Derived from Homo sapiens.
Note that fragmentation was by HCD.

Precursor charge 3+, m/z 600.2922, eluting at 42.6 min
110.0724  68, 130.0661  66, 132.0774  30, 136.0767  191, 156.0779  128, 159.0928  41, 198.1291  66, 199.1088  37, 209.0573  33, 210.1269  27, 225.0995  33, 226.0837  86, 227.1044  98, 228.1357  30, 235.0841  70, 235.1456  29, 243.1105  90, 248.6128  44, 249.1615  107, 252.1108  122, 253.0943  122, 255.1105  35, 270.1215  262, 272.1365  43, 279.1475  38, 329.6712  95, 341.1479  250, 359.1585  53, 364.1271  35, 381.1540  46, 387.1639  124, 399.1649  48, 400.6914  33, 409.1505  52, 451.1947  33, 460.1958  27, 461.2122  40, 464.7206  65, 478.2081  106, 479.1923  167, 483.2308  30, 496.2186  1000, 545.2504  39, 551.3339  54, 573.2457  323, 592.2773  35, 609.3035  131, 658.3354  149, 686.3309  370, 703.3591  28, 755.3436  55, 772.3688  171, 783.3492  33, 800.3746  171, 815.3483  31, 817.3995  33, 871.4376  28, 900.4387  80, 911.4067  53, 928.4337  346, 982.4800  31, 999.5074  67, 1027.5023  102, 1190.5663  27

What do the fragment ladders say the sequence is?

The precursor ion at m/z 600.2922 carries charge 3+, so its neutral mass is 1797.855 Da.

y-ion series, C-terminus onward, starting at 19.018 (water plus a proton):
y1 156.0779: +137.0601 = H
y2 270.1215: +114.0436 = N
y3 399.1649: +129.0434 = E
y4 496.2186: +97.0537 = P
y5 609.3035: +113.0849 = L/I
y6 772.3688: +163.0653 = Y
y7 871.4376: +99.0688 = V
Difference between MH+ and the last y ion: 927.42 = residues left unassigned

b ions: N-terminus first, starting mass one proton (1.007):
b2 272.1365: +271.1292 = possibly D + R
b3 387.1639: +115.0274 = D
b4 573.2457: +186.0818 = W
b5 686.3309: +113.0852 = L/I
b6 800.3746: +114.0437 = N
b7 928.4337: +128.0591 = Q
b8 1027.5023: +99.0686 = V
b9 1190.5663: +163.0640 = Y

Sequence with mass gaps: (271.1292 Da)DWLNQVYLPENH. Any L could be I.

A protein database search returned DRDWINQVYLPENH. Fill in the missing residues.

- DR: calculated 271.128, observed 271.1292
The whole peptide comes to 1797.843 Da, against 1797.855 measured.

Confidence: firm, 99%
Annotation: {"y4": 496.2186, "b5": 686.3309, "b7": 928.4337, "b4": 573.2457, "y2": 270.1215, "internal PEN": 341.1479, "immonium Y": 136.0767, "b6": 800.3746, "y6": 772.3688, "y4-NH3": 479.1923, "a5": 658.3354, "y5": 609.3035, "y1": 156.0779, "b3": 387.1639, "y2-H2O": 252.1108, "y2-NH3": 253.0943, "y4-H2O": 478.2081, "b8": 1027.5023, "internal PE": 227.1044, "internal NQ": 243.1105, "a7": 900.4387, "immonium H": 110.0724, "a8": 999.5074, "b7²⁺": 464.7206, "y6-NH3": 755.3436, "b7-NH3": 911.4067, "y3": 399.1649, "y3-H2O": 381.1540, "y4²⁺": 248.6128, "b2": 272.1365, "immonium W": 159.0928, "a4": 545.2504, "internal PE-CO": 199.1088, "b2-NH3": 255.1105, "y5-NH3": 592.2773, "b6-NH3": 783.3492, "b6²⁺": 400.6914, "internal IN": 228.1357, "y7": 871.4376, "b9": 1190.5663}